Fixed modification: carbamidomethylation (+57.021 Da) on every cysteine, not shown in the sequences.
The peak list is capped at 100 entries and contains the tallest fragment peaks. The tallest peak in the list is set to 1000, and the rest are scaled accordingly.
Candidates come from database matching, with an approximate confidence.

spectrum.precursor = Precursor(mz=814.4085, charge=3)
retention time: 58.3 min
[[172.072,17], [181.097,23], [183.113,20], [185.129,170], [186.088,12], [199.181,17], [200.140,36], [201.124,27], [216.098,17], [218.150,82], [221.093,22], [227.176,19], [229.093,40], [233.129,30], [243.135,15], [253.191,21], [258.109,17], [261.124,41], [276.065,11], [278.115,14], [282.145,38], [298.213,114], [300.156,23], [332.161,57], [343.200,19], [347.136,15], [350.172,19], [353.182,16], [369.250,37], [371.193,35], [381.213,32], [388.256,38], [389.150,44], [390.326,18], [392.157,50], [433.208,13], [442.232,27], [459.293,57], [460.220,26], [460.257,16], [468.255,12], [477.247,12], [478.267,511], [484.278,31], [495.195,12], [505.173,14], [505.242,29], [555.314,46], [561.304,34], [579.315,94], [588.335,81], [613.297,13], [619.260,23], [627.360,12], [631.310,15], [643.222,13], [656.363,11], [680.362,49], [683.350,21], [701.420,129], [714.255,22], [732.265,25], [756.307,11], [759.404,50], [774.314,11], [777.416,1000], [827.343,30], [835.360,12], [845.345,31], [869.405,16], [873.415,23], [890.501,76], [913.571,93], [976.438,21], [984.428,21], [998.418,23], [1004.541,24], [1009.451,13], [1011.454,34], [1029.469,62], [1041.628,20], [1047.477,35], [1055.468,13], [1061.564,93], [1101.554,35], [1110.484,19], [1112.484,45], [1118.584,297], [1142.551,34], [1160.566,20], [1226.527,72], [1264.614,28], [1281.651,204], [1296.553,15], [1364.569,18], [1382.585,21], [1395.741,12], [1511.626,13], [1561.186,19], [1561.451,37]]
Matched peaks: 701.420 [y7]; 913.571 [y9]; 218.150 [y2]; 588.335 [y6]; 1226.527 [b11]; 459.293 [y5]; 1112.484 [b10]; 389.150 [b3]; 388.256 [y4]; 200.140 [y2-H2O]; 1047.477 [b20-NH3 2+]; 201.124 [a2]; 619.260 [b5]; 984.428 [b8]; 1382.585 [b13-H2O]; 1041.628 [y10]; 869.405 [b7]; 1055.468 [b9]; 1511.626 [b14-NH3]; 756.307 [b14-NH3 2+]; 656.363 [y13-H2O 2+]
Candidates:
- LDCMVIHDAGNSSQVLIEAGIAK (99%)
Mods: only the fixed ones
Molecular formula: C103H173N29O35S2
Monoisotopic mass: 2440.2090 Da
Precursor error: -2.2 ppm
Residues the ladder does not order: L1-C3, M4-V5, I6-H7, V15-L16, G20-I21, A22-K23
Likely also present: AIIANATGCSSIYGGNLPTTPYAK, 3+, precursor 814.08. Ions: 185.129 [b2]; 298.213 [b3]; 369.250 [b4]; 381.213 [y3]; 478.267 [y4]; 579.315 [y5]; 680.362 [y6]; 777.416 [y7]; 890.501 [y8]; 1004.541 [y9]; 1061.564 [y10]; 1118.584 [y11]; 1281.651 [y12]

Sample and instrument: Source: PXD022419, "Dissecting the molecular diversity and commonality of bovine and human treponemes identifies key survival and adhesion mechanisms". Conditions of this sample: organism: Treponema phagedenis; material: cell pellet. Proteins were proteolysed with trypsin. The mass spectrometer was Q Exactive.